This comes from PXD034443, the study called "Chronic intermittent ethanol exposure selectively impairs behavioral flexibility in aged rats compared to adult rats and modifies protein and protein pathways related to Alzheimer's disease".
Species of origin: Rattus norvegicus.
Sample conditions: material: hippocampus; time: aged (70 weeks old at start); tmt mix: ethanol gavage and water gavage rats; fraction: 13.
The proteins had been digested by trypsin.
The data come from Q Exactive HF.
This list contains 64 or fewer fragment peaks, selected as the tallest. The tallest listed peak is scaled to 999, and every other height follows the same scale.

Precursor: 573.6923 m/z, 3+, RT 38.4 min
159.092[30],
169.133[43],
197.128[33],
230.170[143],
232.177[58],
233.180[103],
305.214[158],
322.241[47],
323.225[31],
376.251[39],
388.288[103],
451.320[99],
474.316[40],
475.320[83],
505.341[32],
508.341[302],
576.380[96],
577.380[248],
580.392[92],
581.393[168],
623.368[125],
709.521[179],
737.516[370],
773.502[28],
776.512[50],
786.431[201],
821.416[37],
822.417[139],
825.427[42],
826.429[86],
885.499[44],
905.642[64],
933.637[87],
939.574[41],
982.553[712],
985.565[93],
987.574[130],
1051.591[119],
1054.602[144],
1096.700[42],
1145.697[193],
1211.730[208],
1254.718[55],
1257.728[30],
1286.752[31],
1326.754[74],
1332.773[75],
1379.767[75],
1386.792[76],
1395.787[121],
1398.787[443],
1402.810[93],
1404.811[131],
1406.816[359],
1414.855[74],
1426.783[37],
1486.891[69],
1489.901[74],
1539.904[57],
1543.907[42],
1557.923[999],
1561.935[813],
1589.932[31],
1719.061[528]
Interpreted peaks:
451.320 → y1+ +K(tmtpro)
508.341 → y2+ +G
623.368 → y3+ +D
786.431 → y4+ +Y
885.499 → y5+ +V
982.553 → y6+ +P
737.516 → b1+ +(tmtpro)-K(tmtpro)
933.637 → b3+ +PV
1096.700 → b4+ +Y
1211.730 → b5+ +D
709.521 → a1+
905.642 → a3+
1719.061 → prec+
305.214 → cleaved tag
Sequences that fit:
1. (tmtpro)-K(tmtpro)PVYDGK(tmtpro) (prob. 99%)
Mods: a TMTpro tag on the N-terminus, a TMTpro tag on K1 and a TMTpro tag on K7
Formula: C61[13C]21H134N12[15N]6O20
Theoretical neutral mass: 1718.0548 Da
Intensity explained: 33%
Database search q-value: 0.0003
Source protein: Protein argonaute-1 (Ago1, A0A8I5Y871)
Location: 100-106
Species: Rattus norvegicus
Precursor neutral mass: 1718.055 Da
Residues the ladder does not order: none